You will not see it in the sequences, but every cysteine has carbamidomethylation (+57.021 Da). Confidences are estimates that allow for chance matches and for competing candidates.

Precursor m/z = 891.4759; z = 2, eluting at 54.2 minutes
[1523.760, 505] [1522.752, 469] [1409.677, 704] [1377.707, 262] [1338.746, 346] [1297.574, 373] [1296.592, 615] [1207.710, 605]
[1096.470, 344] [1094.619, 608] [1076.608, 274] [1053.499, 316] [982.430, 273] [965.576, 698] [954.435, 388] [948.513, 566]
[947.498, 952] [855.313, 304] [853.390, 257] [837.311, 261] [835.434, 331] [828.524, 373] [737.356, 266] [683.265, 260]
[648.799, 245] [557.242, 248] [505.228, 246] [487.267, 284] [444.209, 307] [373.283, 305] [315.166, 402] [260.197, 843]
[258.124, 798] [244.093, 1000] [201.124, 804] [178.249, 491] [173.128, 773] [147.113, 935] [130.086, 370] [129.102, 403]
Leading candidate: SLNEMLEHVENLLIK
Probability correct: 0.99
PTMs: none
Molecular formula: C78H132N20O25S
Error: -1.2 ppm
Intensity explained: 67%
Bonds covered: 12 of 14
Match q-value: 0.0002
Specificity: one end was not made by the enzyme
Stretches of unproven order: S1-L2, E10-N11
Interpreted peaks: y1-H2O 129.102 | y1-NH3 130.086 | y1 147.113 | a2 173.128 | b2 201.124 | internal-NE 244.093 | y2 260.197 | b3 315.166 | y3 373.283 | b4 444.209 | b5-H2O 557.242 | b11++ 648.799 | y7 828.524 | b8 954.435 | y8 965.576 | b9 1053.499 | y9-H2O 1076.608 | y9 1094.619 | y10 1207.710 | b11 1296.592 | y11 1338.746 | b12 1409.677 | b13 1522.752 | b13 iso1 1523.760

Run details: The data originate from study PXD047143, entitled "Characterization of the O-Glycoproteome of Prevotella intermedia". Taxon: Prevotella intermedia ATCC 25611 = DSM 20706. The sample: strain: ATCC 25611. Proteins were proteolysed with trypsin. The spectra were recorded on Orbitrap Fusion Lumos.